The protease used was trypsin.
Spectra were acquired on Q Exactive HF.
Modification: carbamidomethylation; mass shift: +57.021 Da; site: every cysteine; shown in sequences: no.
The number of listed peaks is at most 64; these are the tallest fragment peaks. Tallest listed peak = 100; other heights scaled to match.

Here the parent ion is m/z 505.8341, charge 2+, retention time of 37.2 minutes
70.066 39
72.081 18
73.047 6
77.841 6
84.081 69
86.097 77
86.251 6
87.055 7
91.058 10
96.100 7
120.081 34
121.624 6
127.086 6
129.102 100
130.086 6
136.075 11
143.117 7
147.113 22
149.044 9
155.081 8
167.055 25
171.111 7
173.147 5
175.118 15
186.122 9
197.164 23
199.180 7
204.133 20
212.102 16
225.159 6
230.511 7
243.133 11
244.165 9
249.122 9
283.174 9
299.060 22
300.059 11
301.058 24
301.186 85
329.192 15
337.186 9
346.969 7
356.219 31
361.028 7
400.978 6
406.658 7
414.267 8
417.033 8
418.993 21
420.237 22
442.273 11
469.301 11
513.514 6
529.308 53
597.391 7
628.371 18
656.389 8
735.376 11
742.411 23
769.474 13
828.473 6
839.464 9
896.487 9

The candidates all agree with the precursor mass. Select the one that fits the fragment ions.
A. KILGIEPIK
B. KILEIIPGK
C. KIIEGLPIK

KILEIIPGK, choice B. Ion matches (b and y): 3 for A, 7 for B and 3 for C.

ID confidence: 0.99
Fragment ions:
| m/z | ion |
|---|---|
| 147.11 | y1 |
| 204.13 | y2 |
| 301.19 | y3 |
| 414.27 | y4 |
| 656.39 | y6 |
| 769.47 | y7 |
| 597.39 | b5 |
| 129.10 | y1-H2O |
| 130.09 | y1-NH3 |
| 186.12 | y2-H2O |
| 283.17 | y3-H2O |
| 225.16 | b2-NH3 |
| 469.30 | int ILEI |
| 70.07 | Imm-P |
| 84.08 | Imm-K-NH3 |
| 86.10 | Imm-L/I |
Likely co-fragmented peptide: LGPNVSIGPR, charge 2, m/z 505.29; its peaks: b2 171.11, y1 175.12, y3 329.19, y4 442.27, y5 529.31, y6 628.37, y7 742.41, y8 839.46, y9 896.49